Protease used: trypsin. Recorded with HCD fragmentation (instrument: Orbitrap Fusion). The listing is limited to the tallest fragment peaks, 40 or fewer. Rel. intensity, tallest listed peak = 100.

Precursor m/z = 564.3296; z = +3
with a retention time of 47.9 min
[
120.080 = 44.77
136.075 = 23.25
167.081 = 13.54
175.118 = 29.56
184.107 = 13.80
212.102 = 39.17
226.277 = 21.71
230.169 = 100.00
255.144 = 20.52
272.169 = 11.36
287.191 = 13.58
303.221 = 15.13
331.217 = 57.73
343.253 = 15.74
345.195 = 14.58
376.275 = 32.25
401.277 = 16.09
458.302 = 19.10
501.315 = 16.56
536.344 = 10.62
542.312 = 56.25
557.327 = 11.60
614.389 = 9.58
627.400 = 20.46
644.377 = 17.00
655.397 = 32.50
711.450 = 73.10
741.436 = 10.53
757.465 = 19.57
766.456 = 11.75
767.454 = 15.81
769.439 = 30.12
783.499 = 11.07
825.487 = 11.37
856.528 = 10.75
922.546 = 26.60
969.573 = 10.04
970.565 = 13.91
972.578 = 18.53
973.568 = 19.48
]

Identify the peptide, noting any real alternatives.
[+229.1629]-TPNLNPNPLINVR
Confidence: confident

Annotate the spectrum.
175.118 = y1, 230.169 = tag ion, 303.221 = a1, 331.217 = b1, 501.315 = y4, 542.312 = b3, 627.400 = a4, 655.397 = b4, 711.450 = y6, 769.439 = b5, 825.487 = y7, 922.546 = y8

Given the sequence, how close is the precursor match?
Calc. m/z 564.3316, error -3.5 ppm.